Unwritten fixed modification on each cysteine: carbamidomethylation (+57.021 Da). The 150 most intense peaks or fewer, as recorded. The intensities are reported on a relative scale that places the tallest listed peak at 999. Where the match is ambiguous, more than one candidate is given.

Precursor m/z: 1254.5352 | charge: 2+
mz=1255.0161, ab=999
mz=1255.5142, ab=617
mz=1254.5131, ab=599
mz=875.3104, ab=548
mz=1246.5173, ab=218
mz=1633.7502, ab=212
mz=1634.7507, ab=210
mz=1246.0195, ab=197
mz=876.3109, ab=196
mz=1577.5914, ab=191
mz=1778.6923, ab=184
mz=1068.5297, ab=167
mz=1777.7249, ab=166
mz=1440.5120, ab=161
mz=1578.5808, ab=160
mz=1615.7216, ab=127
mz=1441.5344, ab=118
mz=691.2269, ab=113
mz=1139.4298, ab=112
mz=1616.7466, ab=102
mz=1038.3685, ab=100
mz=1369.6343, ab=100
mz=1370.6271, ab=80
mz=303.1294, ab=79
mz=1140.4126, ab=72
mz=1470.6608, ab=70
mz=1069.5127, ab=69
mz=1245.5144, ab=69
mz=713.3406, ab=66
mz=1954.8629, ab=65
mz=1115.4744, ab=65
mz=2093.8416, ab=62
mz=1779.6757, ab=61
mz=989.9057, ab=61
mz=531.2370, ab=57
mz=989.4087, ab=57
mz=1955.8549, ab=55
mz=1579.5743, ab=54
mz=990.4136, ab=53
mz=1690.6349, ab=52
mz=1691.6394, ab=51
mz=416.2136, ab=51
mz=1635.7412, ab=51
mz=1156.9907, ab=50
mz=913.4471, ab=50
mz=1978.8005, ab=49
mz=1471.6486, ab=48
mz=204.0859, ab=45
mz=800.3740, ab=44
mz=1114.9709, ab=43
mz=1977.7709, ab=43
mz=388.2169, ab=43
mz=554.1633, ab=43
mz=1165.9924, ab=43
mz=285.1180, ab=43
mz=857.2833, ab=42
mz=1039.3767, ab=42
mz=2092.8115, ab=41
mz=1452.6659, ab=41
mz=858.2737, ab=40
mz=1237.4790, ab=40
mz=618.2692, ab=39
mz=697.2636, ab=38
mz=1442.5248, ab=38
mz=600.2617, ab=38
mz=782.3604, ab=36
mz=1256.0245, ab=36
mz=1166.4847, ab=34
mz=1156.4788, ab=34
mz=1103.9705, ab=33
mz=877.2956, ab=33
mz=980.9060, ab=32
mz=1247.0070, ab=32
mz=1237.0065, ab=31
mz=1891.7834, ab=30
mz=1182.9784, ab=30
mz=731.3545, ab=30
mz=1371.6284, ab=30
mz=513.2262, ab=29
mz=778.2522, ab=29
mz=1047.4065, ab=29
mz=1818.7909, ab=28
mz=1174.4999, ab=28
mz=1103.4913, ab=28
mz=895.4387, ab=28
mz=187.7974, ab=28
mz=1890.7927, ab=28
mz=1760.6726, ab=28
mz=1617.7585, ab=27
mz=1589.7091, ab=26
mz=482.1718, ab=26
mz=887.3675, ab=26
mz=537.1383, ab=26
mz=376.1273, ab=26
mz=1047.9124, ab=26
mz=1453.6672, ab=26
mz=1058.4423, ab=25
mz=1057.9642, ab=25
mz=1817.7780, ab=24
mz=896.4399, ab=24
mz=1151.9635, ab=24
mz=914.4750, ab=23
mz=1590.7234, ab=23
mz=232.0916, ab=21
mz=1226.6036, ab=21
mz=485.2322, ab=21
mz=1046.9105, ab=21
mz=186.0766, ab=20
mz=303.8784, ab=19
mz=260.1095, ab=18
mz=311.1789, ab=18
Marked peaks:
* 554.1633 = y4+
* 691.2269 = y5+
* 778.2522 = y6+
* 875.3104 = y7+
* 1038.3685 = y8+
* 1139.4298 = y9+
* 1440.5120 = y11+
* 1577.5914 = y12+
* 1690.6349 = y13+
* 1777.7249 = y14+
* 1890.7927 = y15+
* 989.4087 = y16++
* 2092.8115 = y17+
* 1046.9105 = y17++
* 1103.4913 = y18++
* 232.0916 = b3+
* 303.1294 = b4+
* 416.2136 = b5+
* 531.2370 = b6+
* 618.2692 = b7+
* 731.3545 = b8+
* 1068.5297 = b11+
* 1369.6343 = b13+
* 1470.6608 = b14+
* 1633.7502 = b15+
* 1954.8629 = b18+
* 1057.9642 = b19++
* 1114.9709 = b20++
* 376.1273 = y3-H2O+
* 537.1383 = y4-NH3+
* 857.2833 = y7-H2O+
* 858.2737 = y7-NH3+
* 1760.6726 = y14-NH3+
* 980.9060 = y16-NH3++
* 285.1180 = b4-H2O+
* 513.2262 = b6-H2O+
* 600.2617 = b7-H2O+
* 713.3406 = b8-H2O+
* 800.3740 = b9-H2O+
* 913.4471 = b10-H2O+
* 1452.6659 = b14-H2O+
* 1615.7216 = b15-H2O+
* 1156.4788 = b21-H2O++
* 388.2169 = a5+
* 1245.5144 = p-H2O++
* 1246.0195 = p-NH3++
* 876.3109 = y7+ M+1
* 989.9057 = y16++ M+1
* 990.4136 = y16++ M+2
* 1039.3767 = y8+ M+1
* 1047.4065 = y17++ M+1
* 1047.9124 = y17++ M+2
* 1115.4744 = b20++ M+1
* 1246.5173 = p-NH3++ M+1
* 1370.6271 = b13+ M+1
* 1371.6284 = b13+ M+2
* 1453.6672 = b14-H2O+ M+1
* 1634.7507 = b15+ M+1
* 1635.7412 = b15+ M+2
* 1691.6394 = y13+ M+1
* 1891.7834 = y15+ M+1
* 1955.8549 = b18+ M+1
Ranking:
* SGSAIDSISLHWDTYPSHCNTC, 0.99
Modified residues: only the fixed ones
Chemical formula: C105H154N30O38S2
Calculated mass: 2507.0482 Da
Matched intensity: 53%
Bonds covered: 17 of 21
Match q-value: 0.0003
From protein: Zymogen granule membrane protein 16 (Zg16, Q8K0C5)
Position in protein: 146-167

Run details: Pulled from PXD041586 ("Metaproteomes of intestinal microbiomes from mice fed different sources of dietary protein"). The sample: strain: C57BL/6J; material: feces; treatment: 20% casein protein diet. Digestion was done with trypsin. The instrument in this experiment was Q Exactive HF; ions were fragmented by HCD.